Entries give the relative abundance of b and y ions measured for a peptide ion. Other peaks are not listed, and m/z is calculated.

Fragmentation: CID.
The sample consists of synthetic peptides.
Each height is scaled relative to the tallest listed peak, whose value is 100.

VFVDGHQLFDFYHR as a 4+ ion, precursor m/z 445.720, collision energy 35
<peaks>
247.144(8) "b2"
312.178(4) "y2"
475.241(1) "y3"
478.890(8) "y11+++"
511.913(100) "y12+++"
560.935(26) "y13+++"
660.318(1) "y10++"
717.831(4) "y11++"
</peaks>

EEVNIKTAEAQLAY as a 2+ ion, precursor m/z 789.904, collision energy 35
<peaks>
253.118(2) "y2"
259.092(2) "b2"
358.161(2) "b3"
366.202(7) "y3"
443.237(2) "b8++"
472.204(3) "b4"
494.261(7) "y4"
543.277(2) "b10++"
554.306(2) "y10++"
565.298(7) "y5"
585.288(25) "b5"
607.307(16) "b11++"
611.327(2) "y11++"
660.862(8) "y12++"
663.849(56) "b12++"
694.341(5) "y6"
699.367(100) "b13++"
713.383(10) "b6"
725.383(6) "y13++"
765.378(4) "y7"
814.430(11) "b7"
866.425(6) "y8"
885.468(11) "b8"
994.520(21) "y9"
1014.510(13) "b9"
1085.547(15) "b10"
1107.604(3) "y10"
1213.606(18) "b11"
1221.647(7) "y11"
1320.716(4) "y12"
1326.690(6) "b12"
1397.727(1) "b13"
</peaks>

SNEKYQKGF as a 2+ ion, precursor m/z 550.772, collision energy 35
<peaks>
166.086(8) "y1"
202.082(28) "b2"
223.108(30) "y2"
240.134(23) "y4++"
331.125(36) "b3"
351.203(51) "y3"
375.674(3) "b6++"
385.713(5) "y6++"
439.722(13) "b7++"
450.235(23) "y7++"
459.220(80) "b4"
468.233(52) "b8++"
479.261(41) "y4"
507.256(52) "y8++"
622.283(20) "b5"
642.325(100) "y5"
750.342(82) "b6"
770.420(61) "y6"
878.437(49) "b7"
899.462(48) "y7"
935.458(13) "b8"
</peaks>

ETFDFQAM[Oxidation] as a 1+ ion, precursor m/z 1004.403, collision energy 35
<peaks>
365.149(27) "y3"
378.166(2) "b3"
493.193(10) "b4"
512.217(24) "y4"
627.244(18) "y5"
640.261(18) "b5"
768.320(82) "b6"
774.313(27) "y6"
839.357(100) "b7"
875.360(2) "y7"
</peaks>

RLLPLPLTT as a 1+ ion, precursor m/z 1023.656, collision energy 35
<peaks>
334.197(1) "y3"
383.277(10) "b3"
431.250(26) "y4"
480.329(4) "b4"
544.334(2) "y5"
593.413(30) "b5"
641.387(17) "y6"
690.466(5) "b6"
754.471(11) "y7"
803.550(18) "b7"
867.555(2) "y8"
904.598(100) "b8"
</peaks>

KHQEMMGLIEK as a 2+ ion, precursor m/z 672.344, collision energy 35
<peaks>
266.161(3) "b2"
276.155(2) "y2"
389.239(2) "y3"
475.738(2) "y8++"
478.228(2) "b8++"
502.324(1) "y4"
534.770(2) "b9++"
539.767(1) "y9++"
559.345(3) "y5"
599.291(5) "b10++"
608.297(100) "y10++"
654.303(28) "b5"
690.385(2) "y6"
821.426(3) "y7"
950.469(8) "y8"
955.449(3) "b8"
1068.533(10) "b9"
1078.527(11) "y9"
1197.575(5) "b10"
1215.586(3) "y10"
</peaks>

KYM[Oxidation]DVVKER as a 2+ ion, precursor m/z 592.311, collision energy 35
<peaks>
175.119(5) "y1"
292.166(5) "b2"
304.162(5) "y2"
373.214(1) "y6++"
432.257(12) "y3"
439.201(3) "b3"
446.731(9) "y7++"
505.255(1) "b8++"
528.263(100) "y8++"
531.325(20) "y4"
554.228(20) "b4"
630.393(33) "y5"
653.296(5) "b5"
745.420(24) "y6"
752.365(4) "b6"
880.460(4) "b7"
892.456(22) "y7"
1009.502(7) "b8"
1055.519(21) "y8"
</peaks>

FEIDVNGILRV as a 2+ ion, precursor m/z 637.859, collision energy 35
<peaks>
274.187(5) "y2"
277.118(11) "b2"
336.214(2) "y6++"
387.271(8) "y3"
443.261(2) "y8++"
500.355(11) "y4"
505.229(6) "b4"
557.377(14) "y5"
564.325(15) "y10++"
579.319(100) "b10++"
604.298(12) "b5"
671.420(17) "y6"
718.341(1) "b6"
770.488(6) "y7"
885.515(13) "y8"
888.446(3) "b8"
998.599(16) "y9"
1001.530(4) "b9"
1157.631(2) "b10"
</peaks>

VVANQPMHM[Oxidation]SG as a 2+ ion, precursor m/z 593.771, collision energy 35
<peaks>
199.144(11) "b2"
270.181(7) "b3"
310.107(4) "y3"
384.224(7) "b4"
402.162(5) "y7++"
439.221(3) "b8++"
447.166(18) "y4"
459.184(7) "y8++"
494.702(26) "y9++"
512.283(49) "b5"
544.237(19) "y10++"
556.255(19) "b10++"
578.206(23) "y5"
675.259(100) "y6"
740.376(7) "b7"
803.317(8) "y7"
877.435(5) "b8"
917.360(19) "y8"
988.398(52) "y9"
</peaks>

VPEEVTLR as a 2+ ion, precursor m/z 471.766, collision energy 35
<peaks>
197.128(2) "b2"
326.171(2) "b3"
389.251(5) "y3"
422.232(100) "y7++"
455.214(2) "b4"
488.319(4) "y4"
554.282(2) "b5"
617.362(6) "y5"
746.404(13) "y6"
843.457(5) "y7"
</peaks>

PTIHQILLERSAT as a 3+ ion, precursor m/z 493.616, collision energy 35
<peaks>
191.103(1) "y2"
199.108(6) "b2"
217.622(2) "y4++"
225.129(2) "b4++"
278.135(1) "y3"
289.158(36) "b5++"
312.192(4) "b3"
338.685(10) "y6++"
345.700(67) "b6++"
395.227(8) "y7++"
402.242(49) "b7++"
434.236(52) "y4"
449.251(27) "b4"
451.769(6) "y8++"
458.784(23) "b8++"
515.798(5) "y9++"
523.306(6) "b9++"
563.278(48) "y5"
577.309(25) "b5"
584.328(10) "y10++"
601.356(12) "b10++"
640.870(23) "y11++"
644.872(8) "b11++"
676.362(100) "y6"
680.391(79) "b12++"
690.393(38) "b6"
691.394(37) "y12++"
789.446(57) "y7"
803.477(15) "b7"
902.531(6) "y8"
916.561(1) "b8"
1030.589(1) "y9"
</peaks>

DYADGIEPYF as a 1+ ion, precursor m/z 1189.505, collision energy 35
<peaks>
426.202(16) "y3"
465.162(2) "b4"
522.183(1) "b5"
555.245(24) "y4"
635.267(13) "b6"
725.350(6) "y6"
764.310(100) "b7"
840.377(12) "y7"
861.362(3) "b8"
911.415(9) "y8"
1024.426(43) "b9"
1074.478(2) "y9"
</peaks>

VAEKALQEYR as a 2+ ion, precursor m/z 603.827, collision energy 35
<peaks>
175.119(5) "y1"
300.155(8) "b3"
338.182(44) "y2"
370.719(2) "b7++"
428.250(11) "b4"
435.240(2) "b8++"
454.253(27) "y7++"
467.225(14) "y3"
499.287(17) "b5"
516.772(2) "b9++"
518.775(29) "y8++"
554.293(30) "y9++"
595.283(50) "y4"
612.372(6) "b6"
708.367(62) "y5"
740.430(6) "b7"
779.405(100) "y6"
869.473(25) "b8"
907.500(21) "y7"
1032.536(8) "b9"
1036.542(12) "y8"
1107.579(1) "y9"
</peaks>